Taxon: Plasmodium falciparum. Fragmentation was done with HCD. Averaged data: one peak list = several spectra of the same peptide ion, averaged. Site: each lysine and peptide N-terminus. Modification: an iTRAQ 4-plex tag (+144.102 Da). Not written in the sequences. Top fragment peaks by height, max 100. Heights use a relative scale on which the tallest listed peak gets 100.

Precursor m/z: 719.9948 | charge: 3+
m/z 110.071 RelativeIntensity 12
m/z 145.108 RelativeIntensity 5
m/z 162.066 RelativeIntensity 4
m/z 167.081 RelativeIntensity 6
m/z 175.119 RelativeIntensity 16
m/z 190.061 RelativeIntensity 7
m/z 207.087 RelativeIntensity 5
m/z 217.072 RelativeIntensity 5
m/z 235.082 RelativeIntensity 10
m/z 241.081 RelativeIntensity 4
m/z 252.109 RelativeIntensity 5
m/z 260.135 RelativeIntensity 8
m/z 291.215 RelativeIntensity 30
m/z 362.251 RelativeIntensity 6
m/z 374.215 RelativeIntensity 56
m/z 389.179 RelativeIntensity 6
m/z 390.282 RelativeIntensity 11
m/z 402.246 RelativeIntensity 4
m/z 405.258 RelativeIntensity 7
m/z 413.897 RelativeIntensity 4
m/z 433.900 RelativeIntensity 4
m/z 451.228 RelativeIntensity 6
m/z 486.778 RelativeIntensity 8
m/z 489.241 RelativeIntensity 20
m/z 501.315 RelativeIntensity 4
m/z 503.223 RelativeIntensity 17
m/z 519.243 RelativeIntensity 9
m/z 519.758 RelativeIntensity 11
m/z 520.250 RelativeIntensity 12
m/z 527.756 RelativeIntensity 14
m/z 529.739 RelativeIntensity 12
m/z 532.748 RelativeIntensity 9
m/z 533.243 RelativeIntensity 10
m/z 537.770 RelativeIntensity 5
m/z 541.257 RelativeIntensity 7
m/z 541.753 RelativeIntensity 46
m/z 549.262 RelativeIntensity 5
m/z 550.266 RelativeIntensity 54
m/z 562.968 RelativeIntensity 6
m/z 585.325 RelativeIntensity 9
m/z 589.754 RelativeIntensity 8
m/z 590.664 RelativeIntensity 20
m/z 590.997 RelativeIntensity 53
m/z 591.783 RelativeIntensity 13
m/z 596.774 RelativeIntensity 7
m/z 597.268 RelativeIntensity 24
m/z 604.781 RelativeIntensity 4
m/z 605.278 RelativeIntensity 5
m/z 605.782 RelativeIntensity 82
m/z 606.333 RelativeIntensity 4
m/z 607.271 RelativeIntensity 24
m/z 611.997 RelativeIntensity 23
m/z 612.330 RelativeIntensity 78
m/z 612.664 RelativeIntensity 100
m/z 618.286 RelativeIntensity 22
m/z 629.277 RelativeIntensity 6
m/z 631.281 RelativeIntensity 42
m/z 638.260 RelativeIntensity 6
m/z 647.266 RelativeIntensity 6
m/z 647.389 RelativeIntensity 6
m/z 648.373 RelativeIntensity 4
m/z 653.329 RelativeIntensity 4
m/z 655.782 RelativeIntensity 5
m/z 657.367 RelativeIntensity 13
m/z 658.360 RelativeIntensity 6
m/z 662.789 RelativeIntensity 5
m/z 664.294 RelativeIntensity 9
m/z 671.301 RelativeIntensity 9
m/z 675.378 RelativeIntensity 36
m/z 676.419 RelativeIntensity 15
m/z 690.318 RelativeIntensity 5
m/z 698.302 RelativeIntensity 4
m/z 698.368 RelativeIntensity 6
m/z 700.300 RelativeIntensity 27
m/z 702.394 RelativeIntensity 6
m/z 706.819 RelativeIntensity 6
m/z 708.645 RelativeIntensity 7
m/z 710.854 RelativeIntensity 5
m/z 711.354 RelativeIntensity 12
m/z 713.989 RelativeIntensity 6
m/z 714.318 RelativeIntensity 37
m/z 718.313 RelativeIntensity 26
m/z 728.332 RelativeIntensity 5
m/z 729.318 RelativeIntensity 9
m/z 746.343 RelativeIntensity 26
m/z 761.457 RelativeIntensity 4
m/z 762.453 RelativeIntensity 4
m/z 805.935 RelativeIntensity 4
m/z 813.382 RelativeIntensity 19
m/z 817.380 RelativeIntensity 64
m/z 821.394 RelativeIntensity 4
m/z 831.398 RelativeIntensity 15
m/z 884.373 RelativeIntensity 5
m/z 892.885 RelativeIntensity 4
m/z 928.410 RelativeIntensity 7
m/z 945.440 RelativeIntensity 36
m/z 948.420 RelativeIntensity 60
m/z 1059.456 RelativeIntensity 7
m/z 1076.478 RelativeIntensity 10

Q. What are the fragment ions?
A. 175.119 [y1], 374.215 [y3], 489.241 [y4], 618.286 [y5], 746.343 [y6], 817.380 [y7], 948.420 [y8], 1076.478 [y9], 607.271 [y10++], 664.294 [y11++], 260.135 [b1], 389.179 [b2], 503.223 [b3], 631.281 [b4], 718.313 [b5], 831.398 [b6], 945.440 [b7], 541.753 [b8++], 605.782 [b9++], 671.301 [b10++], 706.819 [b11++], 892.885 [b14++], 928.410 [b15++], 728.332 [y6-H2O], 729.318 [y6-NH3], 1059.456 [y9-NH3], 529.739 [y9-H2O++], 655.782 [y11-NH3++], 700.300 [b5-H2O], 813.382 [b6-H2O], 532.748 [b8-H2O++], 533.243 [b8-NH3++], 596.774 [b9-H2O++], 597.268 [b9-NH3++], 662.789 [b10-NH3++], 698.302 [b11-NH3++], 884.373 [b14-NH3++], 690.318 [a5], 713.989 [parent-H2O+++], 714.318 [parent-NH3+++], 252.109 [int NH], 110.071 [Imm-H], 145.108 [cleaved tag]

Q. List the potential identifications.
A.
* DENQSINHQMAQEDAQR, probability 99%

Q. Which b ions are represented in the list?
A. b1, b2, b3, b4, b5, b6, b7, b8, b9, b10, b11, b14 and b15.

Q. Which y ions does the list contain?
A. y1, y3, y4, y5, y6, y7, y8, y9, y10 and y11.

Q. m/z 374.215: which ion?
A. It is y3 at m/z 374.215: the last 3 residues (AQR), charge 1+.